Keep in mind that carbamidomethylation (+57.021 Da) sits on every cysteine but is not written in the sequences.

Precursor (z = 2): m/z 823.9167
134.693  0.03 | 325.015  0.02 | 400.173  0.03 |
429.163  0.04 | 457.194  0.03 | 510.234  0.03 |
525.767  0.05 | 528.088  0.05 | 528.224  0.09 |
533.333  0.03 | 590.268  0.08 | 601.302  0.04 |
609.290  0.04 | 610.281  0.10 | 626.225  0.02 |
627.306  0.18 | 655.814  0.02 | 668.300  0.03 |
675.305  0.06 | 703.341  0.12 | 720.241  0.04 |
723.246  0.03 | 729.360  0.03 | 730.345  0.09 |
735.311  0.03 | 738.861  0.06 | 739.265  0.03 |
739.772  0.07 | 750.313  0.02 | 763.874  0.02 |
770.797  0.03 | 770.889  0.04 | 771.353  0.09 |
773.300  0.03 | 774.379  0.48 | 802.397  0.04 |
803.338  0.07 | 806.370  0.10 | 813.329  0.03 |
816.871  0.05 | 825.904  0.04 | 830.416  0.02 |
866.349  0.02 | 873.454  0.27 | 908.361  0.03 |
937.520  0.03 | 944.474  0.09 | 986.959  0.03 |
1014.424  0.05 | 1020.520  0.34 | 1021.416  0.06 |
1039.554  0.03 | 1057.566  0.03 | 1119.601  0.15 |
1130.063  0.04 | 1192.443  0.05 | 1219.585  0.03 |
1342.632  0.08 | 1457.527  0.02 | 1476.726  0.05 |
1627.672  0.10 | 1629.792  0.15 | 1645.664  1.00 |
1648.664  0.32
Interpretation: AVDNQVFVALCSPAR
Confidence: firm
Mods: only the fixed ones; Chemical formula: C71H115N21O22S; Monoisotopic mass: 1645.8246 Da; Backbone bonds with an ion: 7 of 14; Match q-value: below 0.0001; Protein: CN hydrolase domain-containing protein (PDIGIT_LOCUS1626, A0A9W4U3K4); Residues: 251-265; Observed mass: 1645.819 Da; Residues the ladder does not order: A1-V2, D3-Q5, C11-R15
Interpreted peaks:
- b5-H2O, 510.234
- y5, 590.268
- b6-H2O, 609.290
- b6-NH3, 610.281
- b6, 627.306
- y13-NH3(2+), 730.345
- y13(2+), 738.861
- b7, 774.379
- b8, 873.454
- b9, 944.474
- y9, 1020.520
- b10-H2O, 1039.554
- b10, 1057.566
- y10, 1119.601
- y13, 1476.726

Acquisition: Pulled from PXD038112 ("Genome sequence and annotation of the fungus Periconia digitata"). organism=Periconia digitata. The sample: strain: Y3 (CNCM I-4278); material: mycelium. The digestion used trypsin. Spectra were acquired on timsTOF Pro.